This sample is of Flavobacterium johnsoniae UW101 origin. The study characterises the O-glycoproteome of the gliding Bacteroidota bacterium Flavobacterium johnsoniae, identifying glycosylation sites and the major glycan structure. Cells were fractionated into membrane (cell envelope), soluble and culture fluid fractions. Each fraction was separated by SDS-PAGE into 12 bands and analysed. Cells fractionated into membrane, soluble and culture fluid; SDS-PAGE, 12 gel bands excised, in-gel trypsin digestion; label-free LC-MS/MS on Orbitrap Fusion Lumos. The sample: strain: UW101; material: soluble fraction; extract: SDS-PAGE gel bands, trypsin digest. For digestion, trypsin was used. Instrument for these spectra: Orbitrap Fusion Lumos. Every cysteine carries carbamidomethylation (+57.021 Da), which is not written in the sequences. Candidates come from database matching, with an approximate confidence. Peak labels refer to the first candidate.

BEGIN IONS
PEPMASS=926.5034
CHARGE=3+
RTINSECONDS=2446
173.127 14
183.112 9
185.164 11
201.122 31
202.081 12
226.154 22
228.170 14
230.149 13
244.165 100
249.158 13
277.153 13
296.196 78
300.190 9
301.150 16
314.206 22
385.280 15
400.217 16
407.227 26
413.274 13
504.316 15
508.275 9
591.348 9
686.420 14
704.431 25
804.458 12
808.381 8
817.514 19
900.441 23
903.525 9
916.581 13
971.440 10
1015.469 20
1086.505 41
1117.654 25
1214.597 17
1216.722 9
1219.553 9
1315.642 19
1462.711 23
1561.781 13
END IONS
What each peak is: 244.17: y2 +PK, 407.23: y3 +Y, 508.28: y4 +T, 900.44: y8, 1015.47: y9 +D, 1086.51: y10 +A, 1214.60: y11 +K, 1315.64: y12 +T, 1462.71: y13 +F, 1561.78: y14 +V, 201.12: b2 +IS, 314.21: b3 +L, 413.27: b4 +V, 704.43: b6 +KY, 817.51: b7 +I, 916.58: b8 +V, 1117.65: b10 +SN, 1216.72: b11 +V, 226.15: y2-18, 183.11: b2-18, 296.20: b3-18, 686.42: b6-18, 173.13: a2, 385.28: a4, 202.08: internal SN, 228.17: internal VK, 230.15: internal TK, 249.16: internal YI-28, 277.15: internal YI, 300.19: internal SLV, 301.15: internal VSN, 400.22: internal VSNV, 504.32: internal LVKY
Likeliest peptide: ISLVKYIVSNVVFTKADGSTFTYPK
P(correct): 99%
Chemical formula: C131H205N29O37 | Monoisotopic mass: 2776.5051 Da | Cleavages seen: 17 of 24 | Organism: Flavobacterium johnsoniae | Measured neutral mass: 2776.488 Da